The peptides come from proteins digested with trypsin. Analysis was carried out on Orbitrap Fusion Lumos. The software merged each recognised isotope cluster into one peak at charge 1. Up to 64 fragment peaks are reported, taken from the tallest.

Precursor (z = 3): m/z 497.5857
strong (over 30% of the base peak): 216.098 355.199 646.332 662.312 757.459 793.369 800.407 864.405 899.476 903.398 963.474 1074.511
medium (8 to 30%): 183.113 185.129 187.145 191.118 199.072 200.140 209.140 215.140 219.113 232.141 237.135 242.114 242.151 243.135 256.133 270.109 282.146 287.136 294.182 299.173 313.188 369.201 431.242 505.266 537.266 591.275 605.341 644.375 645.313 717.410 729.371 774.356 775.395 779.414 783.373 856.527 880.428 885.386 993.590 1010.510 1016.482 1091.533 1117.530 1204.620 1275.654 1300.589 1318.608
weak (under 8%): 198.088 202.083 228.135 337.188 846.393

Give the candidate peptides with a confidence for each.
{"TNALQVAM(ox)SQHFK": "very high"}

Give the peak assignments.
198.088 = b2-18, 199.072 = b2-17, 216.098 = b2, 270.109 = b3-17, 287.136 = b3, 294.182 = y2, 299.173 = int. NAL, 313.188 = int. ALQ, 431.242 = y3, 537.266 = y9-18(2+), 646.332 = y5, 729.371 = y6-64, 793.369 = y6, 800.407 = y7-64, 846.393 = y7-18, 864.405 = y7, 899.476 = y8-64, 963.474 = y8, 1074.511 = y9-17, 1091.533 = y9, 1204.620 = y10, 1275.654 = y11